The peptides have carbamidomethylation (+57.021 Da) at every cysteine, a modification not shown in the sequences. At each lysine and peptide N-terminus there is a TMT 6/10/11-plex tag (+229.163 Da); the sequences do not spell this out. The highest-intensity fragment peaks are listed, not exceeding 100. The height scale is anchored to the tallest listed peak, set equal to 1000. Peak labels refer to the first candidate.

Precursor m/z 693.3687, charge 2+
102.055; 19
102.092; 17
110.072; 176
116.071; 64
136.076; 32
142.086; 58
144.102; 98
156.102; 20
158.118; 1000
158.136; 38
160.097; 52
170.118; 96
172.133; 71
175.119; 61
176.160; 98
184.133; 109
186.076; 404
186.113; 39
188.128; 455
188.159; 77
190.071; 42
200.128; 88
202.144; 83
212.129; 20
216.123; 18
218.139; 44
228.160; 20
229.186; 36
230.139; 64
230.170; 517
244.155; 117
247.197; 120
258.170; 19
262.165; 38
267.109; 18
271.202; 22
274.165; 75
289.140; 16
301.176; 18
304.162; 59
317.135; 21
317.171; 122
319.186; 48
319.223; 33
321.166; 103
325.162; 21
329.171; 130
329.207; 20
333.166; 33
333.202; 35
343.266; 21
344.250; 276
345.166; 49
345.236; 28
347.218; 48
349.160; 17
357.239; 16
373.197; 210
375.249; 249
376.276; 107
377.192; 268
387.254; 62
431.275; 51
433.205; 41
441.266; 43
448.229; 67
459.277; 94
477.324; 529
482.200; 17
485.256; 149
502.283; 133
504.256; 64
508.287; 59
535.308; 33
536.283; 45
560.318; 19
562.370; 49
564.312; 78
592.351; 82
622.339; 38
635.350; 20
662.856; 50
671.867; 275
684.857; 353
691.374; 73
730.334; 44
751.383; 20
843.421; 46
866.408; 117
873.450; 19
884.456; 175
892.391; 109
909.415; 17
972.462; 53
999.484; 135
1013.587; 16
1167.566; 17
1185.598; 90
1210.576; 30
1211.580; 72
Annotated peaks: y2 477.324; cleaved tag 230.170; precursor-NH3(2+) 684.857; y5 884.456; b2-NH3 485.256; y6 999.484; b2 502.283; b5-NH3 892.391; y1 376.276; y3 592.351; b1 387.254; immonium Y 136.076; immonium E 102.055; b5 909.415
Sequences that fit:
* R[Deamidated]DYEDTK [90%]
Chemical formula: C54[13C]8H98N12[15N]2O21
Intensity explained: 25%
Protein match: Nebulin (Neb, A0A571BF58)
Location: 5259-5265
Taxon: Mus musculus
Precursor neutral mass: 1384.723 Da

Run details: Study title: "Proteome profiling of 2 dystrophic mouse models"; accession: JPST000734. The sample under study is from Mus musculus. Recorded for this sample: strain: C57BL/6 background; material: tibialis anterior muscle; health: mixed: healthy and Duchenne muscular dystrophy models; multiplexed genotypes: wild type, mdx, mdx52 (3 mice each); fraction: IEF fraction 18. The enzyme used for digestion was trypsin. Peptides were fragmented with HCD and the spectra were recorded on Q Exactive.